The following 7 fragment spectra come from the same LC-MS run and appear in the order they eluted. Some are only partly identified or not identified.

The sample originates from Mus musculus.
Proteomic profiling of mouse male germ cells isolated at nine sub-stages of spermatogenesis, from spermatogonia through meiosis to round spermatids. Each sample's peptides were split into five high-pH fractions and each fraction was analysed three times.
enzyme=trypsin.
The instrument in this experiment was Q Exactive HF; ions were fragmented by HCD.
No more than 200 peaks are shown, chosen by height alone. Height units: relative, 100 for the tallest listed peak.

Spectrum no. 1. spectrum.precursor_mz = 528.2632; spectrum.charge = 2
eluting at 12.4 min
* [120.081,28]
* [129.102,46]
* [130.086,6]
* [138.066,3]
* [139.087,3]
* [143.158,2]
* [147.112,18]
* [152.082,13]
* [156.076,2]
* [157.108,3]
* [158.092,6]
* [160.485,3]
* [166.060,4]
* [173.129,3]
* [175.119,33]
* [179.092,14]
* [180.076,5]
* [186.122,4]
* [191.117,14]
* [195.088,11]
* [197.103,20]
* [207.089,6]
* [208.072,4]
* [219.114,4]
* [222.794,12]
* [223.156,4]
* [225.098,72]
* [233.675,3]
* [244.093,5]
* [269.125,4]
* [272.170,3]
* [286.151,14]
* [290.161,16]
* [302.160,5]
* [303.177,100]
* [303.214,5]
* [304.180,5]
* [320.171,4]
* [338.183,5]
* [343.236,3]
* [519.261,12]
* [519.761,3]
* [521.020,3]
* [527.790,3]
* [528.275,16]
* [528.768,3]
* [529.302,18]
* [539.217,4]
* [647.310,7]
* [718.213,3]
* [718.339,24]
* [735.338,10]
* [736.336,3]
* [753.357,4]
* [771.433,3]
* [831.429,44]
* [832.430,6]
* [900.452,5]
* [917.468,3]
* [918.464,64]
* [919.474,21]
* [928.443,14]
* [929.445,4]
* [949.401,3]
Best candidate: HSLATQN(+0.98)QR
Match confidence: 99%
Explained intensity: 60% | Measured neutral mass: 1054.512 Da
Matched peaks: 157.108 -> y1-H2O, 158.092 -> y1-NH3, 175.119 -> y1, 197.103 -> a2, 207.089 -> b2-H2O, 225.098 -> b2, 244.093 -> int(QN(+0.98)), 286.151 -> y2-NH3, 303.177 -> y2, 304.180 -> y2 iso1, 320.171 -> b3-H2O, 338.183 -> b3, 519.261 -> p-H2O++, 519.761 -> p-H2O++ iso1, 647.310 -> y5, 718.339 -> y6, 735.338 -> b7-H2O, 736.336 -> b7-H2O iso1, 753.357 -> b7, 831.429 -> y7, 832.430 -> y7 iso1, 900.452 -> y8-H2O, 918.464 -> y8, 919.474 -> y8 iso1

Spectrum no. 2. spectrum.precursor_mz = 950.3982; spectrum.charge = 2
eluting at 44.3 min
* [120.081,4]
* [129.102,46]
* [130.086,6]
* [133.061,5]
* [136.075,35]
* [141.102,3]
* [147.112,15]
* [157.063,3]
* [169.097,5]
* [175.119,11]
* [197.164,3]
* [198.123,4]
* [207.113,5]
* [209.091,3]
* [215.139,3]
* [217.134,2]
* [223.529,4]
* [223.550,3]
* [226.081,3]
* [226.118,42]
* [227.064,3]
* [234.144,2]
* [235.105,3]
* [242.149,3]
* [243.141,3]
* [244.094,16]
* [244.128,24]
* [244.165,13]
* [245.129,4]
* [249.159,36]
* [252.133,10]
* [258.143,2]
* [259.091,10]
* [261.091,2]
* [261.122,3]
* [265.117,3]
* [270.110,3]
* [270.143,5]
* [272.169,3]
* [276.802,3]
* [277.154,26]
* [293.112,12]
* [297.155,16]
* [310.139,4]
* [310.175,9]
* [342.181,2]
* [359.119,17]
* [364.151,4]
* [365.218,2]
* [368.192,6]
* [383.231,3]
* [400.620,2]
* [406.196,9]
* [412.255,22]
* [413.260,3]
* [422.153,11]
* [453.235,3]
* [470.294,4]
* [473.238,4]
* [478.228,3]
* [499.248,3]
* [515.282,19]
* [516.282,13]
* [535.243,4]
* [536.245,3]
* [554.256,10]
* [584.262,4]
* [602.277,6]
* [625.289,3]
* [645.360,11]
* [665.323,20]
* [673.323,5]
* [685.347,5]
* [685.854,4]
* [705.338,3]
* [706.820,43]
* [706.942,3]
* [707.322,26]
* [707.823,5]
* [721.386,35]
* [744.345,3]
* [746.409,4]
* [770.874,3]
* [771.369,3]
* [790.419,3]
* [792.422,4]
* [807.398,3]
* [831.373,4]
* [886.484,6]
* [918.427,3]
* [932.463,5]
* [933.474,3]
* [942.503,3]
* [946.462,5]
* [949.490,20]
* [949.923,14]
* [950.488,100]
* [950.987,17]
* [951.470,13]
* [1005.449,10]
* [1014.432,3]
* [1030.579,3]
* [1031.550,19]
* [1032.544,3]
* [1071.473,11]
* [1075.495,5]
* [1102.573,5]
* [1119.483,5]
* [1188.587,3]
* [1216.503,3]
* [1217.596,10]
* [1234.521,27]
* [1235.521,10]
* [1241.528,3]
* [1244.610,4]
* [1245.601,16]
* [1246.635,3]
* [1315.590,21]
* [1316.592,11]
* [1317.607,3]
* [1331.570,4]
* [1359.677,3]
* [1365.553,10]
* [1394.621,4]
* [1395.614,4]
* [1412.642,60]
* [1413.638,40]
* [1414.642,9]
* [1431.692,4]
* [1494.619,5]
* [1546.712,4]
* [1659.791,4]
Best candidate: IYEEMN(+0.98)NSSSAAEYYK
Match confidence: 90%
Other possibilities: IYEEMNN(+0.98)SSSAAEYYK (10%)
Explained intensity: 23% | Measured neutral mass: 1898.782 Da
Matched peaks (top candidate): 129.102 -> y1-H2O, 130.086 -> y1-NH3, 136.075 -> imm Y, 147.112 -> y1, 249.159 -> a2, 277.154 -> b2, 310.175 -> y2, 364.151 -> int(AEY), 406.196 -> b3, 422.153 -> int(YEE), 473.238 -> y3, 535.243 -> b4, 584.262 -> y4-H2O, 602.277 -> y4, 673.323 -> y5, 744.345 -> y6, 831.373 -> y7, 918.427 -> y8, 1005.449 -> y9, 1119.483 -> y10, 1216.503 -> y11-H2O, 1234.521 -> y11, 1235.521 -> y11 iso1, 1365.553 -> y12, 1494.619 -> y13

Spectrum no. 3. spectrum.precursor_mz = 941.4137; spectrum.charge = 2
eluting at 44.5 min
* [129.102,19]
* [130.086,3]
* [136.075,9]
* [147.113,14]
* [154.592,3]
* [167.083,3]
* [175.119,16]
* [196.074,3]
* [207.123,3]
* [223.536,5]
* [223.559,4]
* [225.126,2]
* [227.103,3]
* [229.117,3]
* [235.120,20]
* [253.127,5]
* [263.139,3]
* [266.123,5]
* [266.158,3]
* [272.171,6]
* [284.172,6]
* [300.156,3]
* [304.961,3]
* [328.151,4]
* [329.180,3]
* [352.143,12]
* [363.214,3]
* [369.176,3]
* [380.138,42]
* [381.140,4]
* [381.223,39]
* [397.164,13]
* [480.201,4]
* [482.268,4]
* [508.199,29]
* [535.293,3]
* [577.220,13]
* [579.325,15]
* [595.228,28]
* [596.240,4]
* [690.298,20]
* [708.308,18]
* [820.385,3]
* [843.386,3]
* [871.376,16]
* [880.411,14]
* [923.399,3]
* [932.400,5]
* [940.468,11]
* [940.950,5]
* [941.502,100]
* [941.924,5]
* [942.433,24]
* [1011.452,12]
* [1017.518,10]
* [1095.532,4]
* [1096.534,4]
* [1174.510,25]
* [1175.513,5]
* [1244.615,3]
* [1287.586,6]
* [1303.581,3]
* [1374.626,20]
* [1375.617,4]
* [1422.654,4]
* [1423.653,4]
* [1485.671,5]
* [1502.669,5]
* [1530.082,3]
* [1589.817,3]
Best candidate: C(+39.99)VHQSLYMGDEPTPHK
Match confidence: 70%
Other possibilities: something unlisted (30%)
Measured neutral mass: 1880.813 Da
Matched peaks: 129.102 -> y1-H2O, 130.086 -> y1-NH3, 136.075 -> imm Y, 147.113 -> y1, 207.123 -> int(PH-CO), 227.103 -> int(EP), 235.120 -> int(PH), 266.123 -> int(HQ), 284.172 -> y2, 328.151 -> int(EPT), 329.180 -> int(QSL), 352.143 -> a3, 363.214 -> y3-H2O, 380.138 -> b3, 381.140 -> b3 iso1, 381.223 -> y3, 480.201 -> a4, 482.268 -> y4, 508.199 -> b4, 577.220 -> b5-H2O, 579.325 -> y5, 595.228 -> b5, 690.298 -> b6-H2O, 708.308 -> b6, 820.385 -> y14++, 871.376 -> b7, 880.411 -> y8, 932.400 -> p-H2O++, 1011.452 -> y9, 1174.510 -> y10, 1175.513 -> y10 iso1, 1287.586 -> y11, 1374.626 -> y12, 1485.671 -> y13-NH3, 1502.669 -> y13

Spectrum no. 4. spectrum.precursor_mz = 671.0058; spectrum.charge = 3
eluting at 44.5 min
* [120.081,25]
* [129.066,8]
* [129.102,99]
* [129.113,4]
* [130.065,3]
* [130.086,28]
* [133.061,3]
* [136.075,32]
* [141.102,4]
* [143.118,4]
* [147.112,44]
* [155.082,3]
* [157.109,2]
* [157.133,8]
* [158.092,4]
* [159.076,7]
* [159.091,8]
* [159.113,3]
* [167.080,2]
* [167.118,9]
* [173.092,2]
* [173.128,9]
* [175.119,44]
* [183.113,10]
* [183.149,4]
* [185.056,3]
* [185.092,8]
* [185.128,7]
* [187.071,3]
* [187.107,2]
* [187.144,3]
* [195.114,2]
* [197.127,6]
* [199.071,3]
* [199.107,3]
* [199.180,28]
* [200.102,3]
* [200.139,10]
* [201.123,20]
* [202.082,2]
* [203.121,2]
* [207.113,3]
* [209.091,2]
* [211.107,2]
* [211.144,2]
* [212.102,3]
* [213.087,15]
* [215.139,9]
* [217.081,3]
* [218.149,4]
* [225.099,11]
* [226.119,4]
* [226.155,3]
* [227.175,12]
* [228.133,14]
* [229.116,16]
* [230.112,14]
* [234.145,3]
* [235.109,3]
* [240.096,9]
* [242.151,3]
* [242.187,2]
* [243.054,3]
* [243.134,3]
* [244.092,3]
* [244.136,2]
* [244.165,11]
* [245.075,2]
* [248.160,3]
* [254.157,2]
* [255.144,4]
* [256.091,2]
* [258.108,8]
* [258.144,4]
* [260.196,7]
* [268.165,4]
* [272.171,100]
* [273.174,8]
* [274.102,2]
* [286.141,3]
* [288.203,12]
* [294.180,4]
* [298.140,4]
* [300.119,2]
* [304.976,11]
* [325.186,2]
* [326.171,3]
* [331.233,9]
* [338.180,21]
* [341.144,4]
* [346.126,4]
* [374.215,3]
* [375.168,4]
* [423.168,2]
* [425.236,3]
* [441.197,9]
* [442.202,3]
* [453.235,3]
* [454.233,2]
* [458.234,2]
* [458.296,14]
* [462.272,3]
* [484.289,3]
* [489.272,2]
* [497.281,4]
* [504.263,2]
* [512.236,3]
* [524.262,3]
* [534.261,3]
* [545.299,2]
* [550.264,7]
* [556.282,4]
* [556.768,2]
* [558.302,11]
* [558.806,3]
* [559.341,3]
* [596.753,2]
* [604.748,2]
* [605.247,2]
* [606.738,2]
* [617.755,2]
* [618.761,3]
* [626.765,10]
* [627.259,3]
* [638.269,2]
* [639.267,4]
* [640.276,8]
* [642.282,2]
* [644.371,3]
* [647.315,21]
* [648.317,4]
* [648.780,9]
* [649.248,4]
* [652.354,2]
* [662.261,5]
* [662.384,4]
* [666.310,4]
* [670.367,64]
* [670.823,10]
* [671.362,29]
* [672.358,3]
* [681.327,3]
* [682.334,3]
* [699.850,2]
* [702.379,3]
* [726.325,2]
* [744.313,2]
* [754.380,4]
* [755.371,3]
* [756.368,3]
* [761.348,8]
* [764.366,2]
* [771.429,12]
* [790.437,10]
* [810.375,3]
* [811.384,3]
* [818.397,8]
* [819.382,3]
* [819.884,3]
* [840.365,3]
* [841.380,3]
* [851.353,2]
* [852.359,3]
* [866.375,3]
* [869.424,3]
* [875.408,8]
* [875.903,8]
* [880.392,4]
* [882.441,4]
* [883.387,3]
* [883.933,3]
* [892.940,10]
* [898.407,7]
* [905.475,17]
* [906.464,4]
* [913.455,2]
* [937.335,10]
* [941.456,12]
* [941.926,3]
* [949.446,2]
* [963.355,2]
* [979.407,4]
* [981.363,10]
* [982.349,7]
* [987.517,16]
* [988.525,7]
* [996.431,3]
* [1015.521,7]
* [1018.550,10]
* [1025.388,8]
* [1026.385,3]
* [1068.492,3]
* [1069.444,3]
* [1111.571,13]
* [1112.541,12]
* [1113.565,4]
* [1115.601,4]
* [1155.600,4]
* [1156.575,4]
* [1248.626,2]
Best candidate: ILEQENEHLN(+0.98)QTVSSLR
Match confidence: 99%
Explained intensity: 18% | Measured neutral mass: 2009.996 Da
Matched peaks: 129.113 -> imm R, 157.109 -> y1-H2O, 158.092 -> y1-NH3, 175.119 -> y1, 199.180 -> a2, 227.175 -> b2, 272.171 -> y5-H2O++, 288.203 -> y2, 453.235 -> y8++, 462.272 -> y4, 644.371 -> y6-H2O, 662.384 -> y6, 666.310 -> b11-H2O++, 699.850 -> y12++, 755.371 -> y13-H2O++, 764.366 -> y13++, 790.437 -> y7, 810.375 -> b14-NH3++, 905.475 -> y8, 1018.550 -> y9, 1155.600 -> y10

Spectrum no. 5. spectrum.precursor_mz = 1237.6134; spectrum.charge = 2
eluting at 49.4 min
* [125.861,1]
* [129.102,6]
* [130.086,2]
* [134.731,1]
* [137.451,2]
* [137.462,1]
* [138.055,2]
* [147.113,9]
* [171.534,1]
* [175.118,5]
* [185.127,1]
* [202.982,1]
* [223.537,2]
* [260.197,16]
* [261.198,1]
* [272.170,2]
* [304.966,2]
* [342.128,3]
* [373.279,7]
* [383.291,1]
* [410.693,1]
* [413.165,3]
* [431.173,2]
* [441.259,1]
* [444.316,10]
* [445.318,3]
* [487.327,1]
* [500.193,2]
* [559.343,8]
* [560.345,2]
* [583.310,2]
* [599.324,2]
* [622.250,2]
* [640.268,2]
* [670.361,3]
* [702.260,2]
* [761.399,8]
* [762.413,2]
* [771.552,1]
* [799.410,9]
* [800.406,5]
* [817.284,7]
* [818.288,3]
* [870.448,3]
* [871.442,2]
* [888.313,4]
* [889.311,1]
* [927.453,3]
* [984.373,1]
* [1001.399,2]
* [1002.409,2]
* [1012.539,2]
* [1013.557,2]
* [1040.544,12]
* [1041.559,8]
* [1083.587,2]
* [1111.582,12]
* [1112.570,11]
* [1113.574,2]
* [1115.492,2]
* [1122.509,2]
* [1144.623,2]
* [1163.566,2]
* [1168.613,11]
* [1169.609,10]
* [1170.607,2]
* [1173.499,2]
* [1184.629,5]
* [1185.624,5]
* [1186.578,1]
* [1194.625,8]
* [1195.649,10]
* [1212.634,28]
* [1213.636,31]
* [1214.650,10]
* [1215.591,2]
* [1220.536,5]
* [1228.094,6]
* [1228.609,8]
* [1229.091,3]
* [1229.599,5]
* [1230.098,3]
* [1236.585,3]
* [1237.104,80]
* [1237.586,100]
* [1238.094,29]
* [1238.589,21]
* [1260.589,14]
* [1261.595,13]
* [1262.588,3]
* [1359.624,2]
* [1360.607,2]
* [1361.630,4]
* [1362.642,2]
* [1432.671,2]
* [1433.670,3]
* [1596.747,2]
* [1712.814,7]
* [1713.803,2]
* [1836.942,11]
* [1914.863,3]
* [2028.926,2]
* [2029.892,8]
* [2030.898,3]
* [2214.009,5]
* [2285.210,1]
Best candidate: RAAAASAAEAGIATPGTEDSDDALLK via the M+2 peak
Match confidence: 99%
Explained intensity: 36% | Measured neutral mass: 2473.212 Da (M+2 peak)
Matched peaks: 129.102 -> y1-H2O, 130.086 -> y1-NH3, 147.113 -> y1, 185.127 -> int(IA), 260.197 -> y2, 261.198 -> y2 iso1, 373.279 -> y3, 441.259 -> b5, 444.316 -> y4, 445.318 -> y4 iso1, 559.343 -> y5, 560.345 -> y5 iso1, 599.324 -> b7, 670.361 -> b8, 761.399 -> y7, 799.410 -> b9, 870.448 -> b10, 927.453 -> b11, 1040.544 -> b12, 1083.587 -> a13, 1111.582 -> b13, 1163.566 -> b25++, 1184.629 -> a14, 1185.624 -> a14 iso1, 1194.625 -> b14-H2O, 1212.634 -> b14, 1213.636 -> b14 iso1, 1214.650 -> b14 iso2, 1228.094 -> p-NH3++, 1260.589 -> y12, 1261.595 -> y12 iso1, 1361.630 -> y13, 1362.642 -> y13 iso1, 1432.671 -> y14, 1433.670 -> y14 iso1, 2028.926 -> b22

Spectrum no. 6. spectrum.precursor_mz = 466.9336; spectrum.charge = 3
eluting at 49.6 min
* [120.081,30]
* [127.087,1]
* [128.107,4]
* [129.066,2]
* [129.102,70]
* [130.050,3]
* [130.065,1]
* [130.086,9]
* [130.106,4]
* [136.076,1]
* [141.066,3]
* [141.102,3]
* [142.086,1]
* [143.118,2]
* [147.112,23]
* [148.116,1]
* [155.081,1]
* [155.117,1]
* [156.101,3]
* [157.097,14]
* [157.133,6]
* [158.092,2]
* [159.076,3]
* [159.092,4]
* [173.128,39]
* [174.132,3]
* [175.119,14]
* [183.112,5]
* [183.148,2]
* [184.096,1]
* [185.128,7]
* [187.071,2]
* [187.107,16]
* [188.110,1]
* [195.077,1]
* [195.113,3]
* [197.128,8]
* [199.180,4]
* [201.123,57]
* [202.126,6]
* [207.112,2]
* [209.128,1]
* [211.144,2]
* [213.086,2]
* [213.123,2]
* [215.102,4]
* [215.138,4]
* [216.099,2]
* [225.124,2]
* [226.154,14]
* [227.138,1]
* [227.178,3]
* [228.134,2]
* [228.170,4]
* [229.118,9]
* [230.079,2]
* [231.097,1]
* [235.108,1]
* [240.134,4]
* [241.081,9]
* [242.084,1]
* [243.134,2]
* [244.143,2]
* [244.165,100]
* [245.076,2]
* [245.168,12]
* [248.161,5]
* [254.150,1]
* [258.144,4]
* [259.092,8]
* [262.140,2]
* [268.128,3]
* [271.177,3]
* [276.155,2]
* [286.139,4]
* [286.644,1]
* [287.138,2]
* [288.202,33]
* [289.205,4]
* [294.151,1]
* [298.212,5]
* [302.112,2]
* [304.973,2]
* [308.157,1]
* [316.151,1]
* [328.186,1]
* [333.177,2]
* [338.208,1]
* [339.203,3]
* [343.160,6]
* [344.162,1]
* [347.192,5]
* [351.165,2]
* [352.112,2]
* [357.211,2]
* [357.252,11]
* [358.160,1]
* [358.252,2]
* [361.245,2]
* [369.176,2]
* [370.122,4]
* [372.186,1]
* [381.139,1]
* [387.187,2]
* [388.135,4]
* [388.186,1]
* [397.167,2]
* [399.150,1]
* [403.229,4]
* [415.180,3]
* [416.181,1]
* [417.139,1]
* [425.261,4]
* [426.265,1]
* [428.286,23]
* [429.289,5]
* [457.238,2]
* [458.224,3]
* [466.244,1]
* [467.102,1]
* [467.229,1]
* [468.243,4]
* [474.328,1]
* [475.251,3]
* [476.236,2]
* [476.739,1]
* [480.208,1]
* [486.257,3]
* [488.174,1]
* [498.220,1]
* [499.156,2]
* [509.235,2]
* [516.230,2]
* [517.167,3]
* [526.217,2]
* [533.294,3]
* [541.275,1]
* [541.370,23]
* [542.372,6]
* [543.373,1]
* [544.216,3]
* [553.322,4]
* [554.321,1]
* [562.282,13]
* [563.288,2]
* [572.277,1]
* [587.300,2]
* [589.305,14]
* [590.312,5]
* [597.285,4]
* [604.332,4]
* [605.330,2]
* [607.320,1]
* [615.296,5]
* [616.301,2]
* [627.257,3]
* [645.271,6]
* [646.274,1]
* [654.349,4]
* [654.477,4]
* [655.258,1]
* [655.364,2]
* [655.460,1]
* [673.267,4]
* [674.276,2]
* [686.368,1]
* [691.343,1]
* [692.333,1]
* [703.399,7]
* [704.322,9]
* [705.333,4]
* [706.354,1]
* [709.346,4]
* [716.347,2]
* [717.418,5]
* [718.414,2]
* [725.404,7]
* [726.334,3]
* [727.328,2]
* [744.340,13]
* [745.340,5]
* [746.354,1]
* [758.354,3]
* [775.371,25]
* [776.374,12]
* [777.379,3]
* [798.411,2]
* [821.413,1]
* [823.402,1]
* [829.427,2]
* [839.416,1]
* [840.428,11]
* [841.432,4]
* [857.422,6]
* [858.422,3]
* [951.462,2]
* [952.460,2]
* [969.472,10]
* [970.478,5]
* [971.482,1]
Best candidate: VKEEEEILALPK via the M+1 peak
Match confidence: 99%
Explained intensity: 36% | Measured neutral mass: 1397.779 Da (M+1 peak)
Matched peaks: 129.102 -> y1-H2O, 130.086 -> y1-NH3, 147.112 -> y1, 148.116 -> y1 iso1, 211.144 -> b2-NH3, 226.154 -> y2-H2O, 227.138 -> y2-NH3, 228.170 -> b2, 244.165 -> y2, 245.168 -> y2 iso1, 298.212 -> int(ILA), 339.203 -> b3-H2O, 357.211 -> b3, 357.252 -> y3, 358.252 -> y3 iso1, 369.176 -> int(KEE-H2O), 370.122 -> int(EEE-H2O), 387.187 -> int(KEE), 388.135 -> int(EEE), 428.286 -> y4, 429.289 -> y4 iso1, 486.257 -> b4, 516.230 -> int(KEEE), 541.370 -> y5, 542.372 -> y5 iso1, 543.373 -> y5 iso2, 587.300 -> a5, 597.285 -> b5-H2O, 615.296 -> b5, 616.301 -> b5 iso1, 716.347 -> a6, 726.334 -> b6-H2O, 744.340 -> b6, 745.340 -> b6 iso1, 829.427 -> a7, 839.416 -> b7-H2O, 857.422 -> b7, 858.422 -> b7 iso1

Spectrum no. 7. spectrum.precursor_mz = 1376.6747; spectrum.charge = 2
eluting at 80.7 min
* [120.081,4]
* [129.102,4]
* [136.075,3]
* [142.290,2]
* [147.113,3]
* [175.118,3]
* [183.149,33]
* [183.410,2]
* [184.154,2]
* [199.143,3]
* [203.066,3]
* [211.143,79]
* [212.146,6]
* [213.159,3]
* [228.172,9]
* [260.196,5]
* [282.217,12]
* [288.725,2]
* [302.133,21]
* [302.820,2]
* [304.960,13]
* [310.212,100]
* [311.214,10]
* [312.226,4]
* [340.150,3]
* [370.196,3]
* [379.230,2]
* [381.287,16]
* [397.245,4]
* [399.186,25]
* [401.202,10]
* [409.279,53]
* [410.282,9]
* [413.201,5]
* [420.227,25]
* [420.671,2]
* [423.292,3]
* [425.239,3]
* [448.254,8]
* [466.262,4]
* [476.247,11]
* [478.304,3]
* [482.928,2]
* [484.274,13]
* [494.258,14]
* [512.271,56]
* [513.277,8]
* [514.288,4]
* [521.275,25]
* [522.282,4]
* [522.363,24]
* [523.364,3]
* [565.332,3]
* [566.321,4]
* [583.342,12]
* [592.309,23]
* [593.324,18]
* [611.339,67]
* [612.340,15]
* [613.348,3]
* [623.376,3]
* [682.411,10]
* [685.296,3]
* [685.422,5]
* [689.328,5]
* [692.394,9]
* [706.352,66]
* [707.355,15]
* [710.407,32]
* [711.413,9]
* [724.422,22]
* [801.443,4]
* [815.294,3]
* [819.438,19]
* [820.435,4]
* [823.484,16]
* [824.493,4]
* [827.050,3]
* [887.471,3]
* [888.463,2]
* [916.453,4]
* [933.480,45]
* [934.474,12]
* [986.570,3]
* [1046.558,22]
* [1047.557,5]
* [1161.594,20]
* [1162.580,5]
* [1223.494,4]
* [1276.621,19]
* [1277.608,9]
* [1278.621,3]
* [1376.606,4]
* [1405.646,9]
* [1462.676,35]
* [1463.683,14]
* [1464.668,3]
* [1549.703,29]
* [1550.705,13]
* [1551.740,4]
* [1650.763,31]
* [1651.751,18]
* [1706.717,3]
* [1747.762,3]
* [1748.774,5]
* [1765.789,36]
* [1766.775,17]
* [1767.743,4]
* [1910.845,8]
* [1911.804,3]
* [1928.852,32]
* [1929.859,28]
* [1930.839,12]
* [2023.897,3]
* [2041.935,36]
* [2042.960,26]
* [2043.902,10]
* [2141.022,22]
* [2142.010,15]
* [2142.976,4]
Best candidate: SDVPLVVLYDTSGEDDININATC(+57.02)LK via the M+1 peak
Match confidence: 99%
Explained intensity: 80% | Measured neutral mass: 2751.335 Da (M+1 peak)
Matched peaks: 129.102 -> y1-H2O, 136.075 -> imm Y, 147.113 -> y1, 183.149 -> int(PL-CO), 184.154 -> int(PL-CO) iso1, 199.143 -> int(VV), 203.066 -> b2, 211.143 -> int(PL), 212.146 -> int(PL) iso1, 213.159 -> int(LV), 260.196 -> y2, 302.133 -> b3, 310.212 -> int(VPL), 311.214 -> int(VPL) iso1, 312.226 -> int(LVV), 399.186 -> b4, 409.279 -> int(VPLV), 410.282 -> int(VPLV) iso1, 420.227 -> y3, 425.239 -> int(DVPL), 484.274 -> a5, 494.258 -> b5-H2O, 512.271 -> b5, 513.277 -> b5 iso1, 521.275 -> y4, 522.282 -> y4 iso1, 522.363 -> int(PLVVL), 523.364 -> int(PLVVL) iso1, 583.342 -> a6, 592.309 -> y5, 593.324 -> b6-H2O, 611.339 -> b6, 612.340 -> b6 iso1, 613.348 -> b6 iso2, 682.411 -> a7, 685.422 -> int(PLVVLY), 689.328 -> y6-NH3, 692.394 -> b7-H2O, 706.352 -> y6, 707.355 -> y6 iso1, 710.407 -> b7, 711.413 -> b7 iso1, 819.438 -> y7, 820.435 -> y7 iso1, 823.484 -> b8, 824.493 -> b8 iso1, 916.453 -> y8-NH3, 933.480 -> y8, 1046.558 -> y9, 1047.557 -> y9 iso1, 1161.594 -> y10, 1276.621 -> y11, 1405.646 -> y12, 1462.676 -> y13, 1463.683 -> y13 iso1, 1549.703 -> y14, 1550.705 -> y14 iso1, 1650.763 -> y15, 1747.762 -> y16-H2O, 1748.774 -> y16-NH3, 1765.789 -> y16, 1910.845 -> y17-H2O, 1911.804 -> y17-NH3, 1928.852 -> y17, 1929.859 -> y17 iso1, 2023.897 -> y18-H2O, 2041.935 -> y18, 2141.022 -> y19, 2142.010 -> y19 iso1, 2142.976 -> b20-NH3